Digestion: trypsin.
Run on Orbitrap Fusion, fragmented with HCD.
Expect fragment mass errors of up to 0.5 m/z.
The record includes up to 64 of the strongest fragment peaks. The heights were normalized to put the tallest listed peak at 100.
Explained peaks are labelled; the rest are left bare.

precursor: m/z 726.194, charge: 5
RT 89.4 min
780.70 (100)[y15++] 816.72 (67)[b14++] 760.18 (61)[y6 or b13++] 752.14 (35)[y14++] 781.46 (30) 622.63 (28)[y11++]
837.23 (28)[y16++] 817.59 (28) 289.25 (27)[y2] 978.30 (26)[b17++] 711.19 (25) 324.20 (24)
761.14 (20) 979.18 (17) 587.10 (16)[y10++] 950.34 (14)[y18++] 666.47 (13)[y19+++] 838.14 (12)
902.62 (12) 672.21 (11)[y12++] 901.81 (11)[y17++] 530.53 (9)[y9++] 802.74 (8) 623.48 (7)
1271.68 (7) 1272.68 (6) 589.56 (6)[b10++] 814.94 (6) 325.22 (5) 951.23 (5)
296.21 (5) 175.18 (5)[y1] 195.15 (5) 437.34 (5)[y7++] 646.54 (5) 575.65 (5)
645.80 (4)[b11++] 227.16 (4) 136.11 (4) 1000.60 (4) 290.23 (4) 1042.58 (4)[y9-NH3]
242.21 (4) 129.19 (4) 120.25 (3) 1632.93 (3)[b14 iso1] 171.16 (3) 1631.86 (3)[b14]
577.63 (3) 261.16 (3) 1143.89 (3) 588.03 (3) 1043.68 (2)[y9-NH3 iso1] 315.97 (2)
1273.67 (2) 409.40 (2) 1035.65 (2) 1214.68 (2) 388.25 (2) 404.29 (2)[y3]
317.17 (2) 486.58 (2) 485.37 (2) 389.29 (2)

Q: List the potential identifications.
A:
* LTNLNVDRNHLEVLPPEIGGCVALSVLSLRDNR, 99%

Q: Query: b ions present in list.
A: b10, b11, b14 and b17.

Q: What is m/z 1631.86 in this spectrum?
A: The peak at m/z 1631.86 is assigned to b14, which represents the first 14 residues (LTNLNVDRNHLEVL), charge 1+.

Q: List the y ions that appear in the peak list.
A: y1, y2, y3, y7, y9, y10, y11, y12, y14, y15, y16, y17, y18 and y19.